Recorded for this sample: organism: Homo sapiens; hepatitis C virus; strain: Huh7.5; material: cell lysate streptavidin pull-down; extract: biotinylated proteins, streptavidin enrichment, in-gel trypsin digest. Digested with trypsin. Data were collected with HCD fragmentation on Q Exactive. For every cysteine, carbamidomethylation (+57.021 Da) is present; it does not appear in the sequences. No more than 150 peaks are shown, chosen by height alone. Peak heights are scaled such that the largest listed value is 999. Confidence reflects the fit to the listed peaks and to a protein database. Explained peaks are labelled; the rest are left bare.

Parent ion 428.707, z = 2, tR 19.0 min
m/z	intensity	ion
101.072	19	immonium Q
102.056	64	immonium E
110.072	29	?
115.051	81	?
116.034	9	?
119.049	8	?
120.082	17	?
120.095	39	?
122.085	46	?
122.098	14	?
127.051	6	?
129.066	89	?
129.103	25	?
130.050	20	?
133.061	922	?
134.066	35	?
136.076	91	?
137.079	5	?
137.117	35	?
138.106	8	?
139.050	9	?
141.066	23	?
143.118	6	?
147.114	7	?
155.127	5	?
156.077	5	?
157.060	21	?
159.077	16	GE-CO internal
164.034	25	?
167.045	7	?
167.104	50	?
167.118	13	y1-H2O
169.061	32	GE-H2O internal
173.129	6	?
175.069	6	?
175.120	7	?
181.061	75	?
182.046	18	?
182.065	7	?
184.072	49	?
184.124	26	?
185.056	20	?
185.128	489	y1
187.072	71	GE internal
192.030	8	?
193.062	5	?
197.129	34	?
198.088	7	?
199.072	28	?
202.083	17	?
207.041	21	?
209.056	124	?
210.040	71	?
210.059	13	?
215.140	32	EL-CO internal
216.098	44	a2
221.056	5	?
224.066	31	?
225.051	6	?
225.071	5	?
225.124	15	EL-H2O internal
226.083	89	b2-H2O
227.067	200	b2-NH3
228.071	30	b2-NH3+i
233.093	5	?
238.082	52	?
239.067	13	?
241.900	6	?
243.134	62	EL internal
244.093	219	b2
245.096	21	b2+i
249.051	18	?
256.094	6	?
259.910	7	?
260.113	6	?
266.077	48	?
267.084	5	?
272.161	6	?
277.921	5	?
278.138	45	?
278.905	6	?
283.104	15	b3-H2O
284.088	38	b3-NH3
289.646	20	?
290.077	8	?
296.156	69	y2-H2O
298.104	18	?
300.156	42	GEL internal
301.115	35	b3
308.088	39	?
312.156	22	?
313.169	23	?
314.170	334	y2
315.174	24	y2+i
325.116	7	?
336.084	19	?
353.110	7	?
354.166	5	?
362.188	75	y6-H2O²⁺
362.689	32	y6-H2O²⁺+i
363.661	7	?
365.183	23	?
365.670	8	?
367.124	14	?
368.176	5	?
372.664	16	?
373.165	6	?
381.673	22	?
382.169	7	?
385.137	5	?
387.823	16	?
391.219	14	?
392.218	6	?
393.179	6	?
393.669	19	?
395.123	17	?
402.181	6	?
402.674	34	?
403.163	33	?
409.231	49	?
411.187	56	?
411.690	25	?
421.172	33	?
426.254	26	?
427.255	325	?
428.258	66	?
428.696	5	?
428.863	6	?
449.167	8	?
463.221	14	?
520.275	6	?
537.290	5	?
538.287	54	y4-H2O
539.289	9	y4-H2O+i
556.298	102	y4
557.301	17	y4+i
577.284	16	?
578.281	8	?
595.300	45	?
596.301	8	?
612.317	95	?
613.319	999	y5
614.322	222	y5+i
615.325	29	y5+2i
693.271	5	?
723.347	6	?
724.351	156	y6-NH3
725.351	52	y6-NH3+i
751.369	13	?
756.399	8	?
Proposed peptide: DQGELER(+10) (very likely, 90%)
Modified residues: a heavy SILAC label on R7; Theoretical neutral mass: 855.3962 Da; Explained intensity: 50%; Bond coverage: 4 of 6; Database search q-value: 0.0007; From protein: Myosin-9 (MYH9, P35579); Residues: 203-209; Order not fixed by the main ion series: D1-Q2, E4-L5